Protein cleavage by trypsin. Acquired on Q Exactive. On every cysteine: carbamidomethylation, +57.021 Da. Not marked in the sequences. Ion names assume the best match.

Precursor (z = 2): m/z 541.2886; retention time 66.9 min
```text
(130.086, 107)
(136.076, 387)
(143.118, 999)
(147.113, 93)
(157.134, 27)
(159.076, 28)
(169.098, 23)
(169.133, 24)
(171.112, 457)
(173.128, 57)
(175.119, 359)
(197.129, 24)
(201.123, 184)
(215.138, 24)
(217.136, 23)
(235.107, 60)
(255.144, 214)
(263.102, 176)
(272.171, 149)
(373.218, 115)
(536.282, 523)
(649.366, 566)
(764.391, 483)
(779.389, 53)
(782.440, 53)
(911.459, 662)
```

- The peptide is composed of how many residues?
  The peptide has 9 residues.

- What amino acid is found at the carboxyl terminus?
  Arginine, written R.

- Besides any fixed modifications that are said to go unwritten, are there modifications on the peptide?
  No modification to report.

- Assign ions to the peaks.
  a2 143.12; y7 911.46; y5 649.37; y4 536.28; y6 764.39; b2 171.11; imm(Y) 136.08; y1 175.12; y2-NH3 255.14; internal-FD 263.10; y2 272.17; y3 373.22; internal-FD-CO 235.11

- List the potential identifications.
  AVFDIYTPR (99%)

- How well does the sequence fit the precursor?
  Taking 541.2875 as the calculated m/z, the error equals +2.1 ppm.

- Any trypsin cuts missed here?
  None.

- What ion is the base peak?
  The m/z 143.118 peak is a2, meaning the first 2 residues (AV), charge 1+, minus CO.

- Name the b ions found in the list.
  b2.